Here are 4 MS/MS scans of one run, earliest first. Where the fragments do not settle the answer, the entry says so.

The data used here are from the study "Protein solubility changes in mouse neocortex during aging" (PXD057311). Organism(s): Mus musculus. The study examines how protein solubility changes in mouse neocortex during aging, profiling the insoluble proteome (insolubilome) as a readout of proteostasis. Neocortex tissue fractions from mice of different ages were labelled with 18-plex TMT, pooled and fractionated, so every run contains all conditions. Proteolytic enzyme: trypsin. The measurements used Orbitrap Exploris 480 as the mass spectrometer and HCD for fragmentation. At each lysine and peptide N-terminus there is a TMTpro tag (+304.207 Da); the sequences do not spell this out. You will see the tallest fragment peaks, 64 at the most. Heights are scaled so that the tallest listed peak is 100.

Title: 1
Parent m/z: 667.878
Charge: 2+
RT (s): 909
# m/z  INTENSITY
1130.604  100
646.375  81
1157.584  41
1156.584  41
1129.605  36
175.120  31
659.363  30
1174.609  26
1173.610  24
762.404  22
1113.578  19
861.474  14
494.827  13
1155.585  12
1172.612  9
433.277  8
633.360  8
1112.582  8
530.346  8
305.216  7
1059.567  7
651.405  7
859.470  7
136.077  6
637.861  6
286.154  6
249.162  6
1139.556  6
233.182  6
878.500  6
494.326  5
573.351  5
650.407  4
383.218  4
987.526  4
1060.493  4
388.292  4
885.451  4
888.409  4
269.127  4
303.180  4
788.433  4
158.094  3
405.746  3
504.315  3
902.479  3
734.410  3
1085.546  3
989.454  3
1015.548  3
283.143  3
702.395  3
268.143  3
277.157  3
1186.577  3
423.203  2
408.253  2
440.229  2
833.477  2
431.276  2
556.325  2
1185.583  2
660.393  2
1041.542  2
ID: QAEERLER [favoured, 65%]
Labelled peaks: y1 at 175.120 | y4 at 573.351 | y5 at 702.395 | y7 at 902.479 | b1 at 433.277 | b2 at 504.315 | b3 at 633.360 | b4 at 762.404 | y1-NH3 at 158.094 | y2-H2O at 286.154 | y4-NH3 at 556.325 | y7-NH3 at 885.451 | a4 at 734.410 | precursor-NH3²⁺ at 659.363 | intact tag at 305.216

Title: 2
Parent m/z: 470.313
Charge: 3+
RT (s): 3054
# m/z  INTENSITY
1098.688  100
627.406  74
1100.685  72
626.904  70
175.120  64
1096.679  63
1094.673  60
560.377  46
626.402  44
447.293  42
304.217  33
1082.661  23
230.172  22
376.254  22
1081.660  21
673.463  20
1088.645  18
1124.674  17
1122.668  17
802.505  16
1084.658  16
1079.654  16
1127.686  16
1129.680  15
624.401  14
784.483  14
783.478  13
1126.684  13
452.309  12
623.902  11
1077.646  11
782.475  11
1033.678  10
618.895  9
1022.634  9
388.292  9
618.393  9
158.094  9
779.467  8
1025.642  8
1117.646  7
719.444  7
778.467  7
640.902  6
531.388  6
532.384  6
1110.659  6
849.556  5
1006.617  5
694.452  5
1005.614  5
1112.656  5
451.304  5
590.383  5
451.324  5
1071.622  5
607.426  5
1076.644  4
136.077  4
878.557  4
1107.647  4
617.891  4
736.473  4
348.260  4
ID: AALLEKR [probable, 85%]
Modifications: only the fixed ones
Formula: C51[13C]14H115N13[15N]4O16
Calculated mass: 1407.9059 Da
Matched intensity: 24%
Residues whose order the peaks leave open: none
Labelled peaks: y1 at 175.120 | y2 at 607.426 | y2²⁺ at 304.217 | y3 at 736.473 | y4 at 849.556 | y6 at 1033.678 | b1 at 376.254 | b2 at 447.293 | b3 at 560.377 | b4 at 673.463 | b5 at 802.505 | y1-NH3 at 158.094 | y3-NH3 at 719.444 | a1 at 348.260 | a3 at 532.384

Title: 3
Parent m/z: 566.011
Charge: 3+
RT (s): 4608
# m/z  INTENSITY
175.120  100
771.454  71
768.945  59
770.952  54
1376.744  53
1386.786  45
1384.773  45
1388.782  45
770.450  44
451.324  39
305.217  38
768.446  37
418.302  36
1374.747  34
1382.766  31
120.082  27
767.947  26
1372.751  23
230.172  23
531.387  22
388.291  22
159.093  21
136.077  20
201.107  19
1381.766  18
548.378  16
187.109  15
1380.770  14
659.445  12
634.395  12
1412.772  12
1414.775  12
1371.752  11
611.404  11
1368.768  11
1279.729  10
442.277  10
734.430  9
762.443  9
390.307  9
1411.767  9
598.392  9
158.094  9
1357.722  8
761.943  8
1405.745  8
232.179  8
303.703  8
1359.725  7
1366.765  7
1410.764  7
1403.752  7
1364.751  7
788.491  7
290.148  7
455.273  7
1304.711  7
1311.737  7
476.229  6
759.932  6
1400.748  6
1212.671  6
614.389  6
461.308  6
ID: LLQEKWDR [probable, 95%]
Modifications: only the fixed ones
Formula: C65[13C]14H128N16[15N]4O20
Calculated mass: 1694.9965 Da
Matched intensity: 21%
Residues whose order the peaks leave open: none
Labelled peaks: y1 at 175.120 | y2 at 290.148 | y3 at 476.229 | b1 at 418.302 | b2 at 531.387 | b3 at 659.445 | b4 at 788.491 | y1-NH3 at 158.094 | a1 at 390.307 | immonium W at 159.093 | intact tag at 305.217

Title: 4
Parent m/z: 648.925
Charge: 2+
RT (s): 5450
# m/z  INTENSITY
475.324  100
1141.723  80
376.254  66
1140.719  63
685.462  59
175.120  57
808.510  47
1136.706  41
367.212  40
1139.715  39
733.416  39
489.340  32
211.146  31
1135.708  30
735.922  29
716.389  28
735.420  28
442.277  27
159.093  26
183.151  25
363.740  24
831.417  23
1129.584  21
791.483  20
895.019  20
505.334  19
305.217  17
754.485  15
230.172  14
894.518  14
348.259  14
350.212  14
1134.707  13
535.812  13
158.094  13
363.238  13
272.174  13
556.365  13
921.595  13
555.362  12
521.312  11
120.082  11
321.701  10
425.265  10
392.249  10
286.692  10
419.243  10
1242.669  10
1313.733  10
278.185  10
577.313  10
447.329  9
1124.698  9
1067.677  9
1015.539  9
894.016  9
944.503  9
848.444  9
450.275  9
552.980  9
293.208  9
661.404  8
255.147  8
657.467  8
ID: ALPPALAALR [favoured, 65%]
Labelled peaks: y1 at 175.120 | y8 at 808.510 | y9 at 921.595 | b1 at 376.254 | b2 at 489.340 | b5 at 754.485 | y1-NH3 at 158.094 | y8-NH3 at 791.483 | a1 at 348.259 | intact tag at 305.217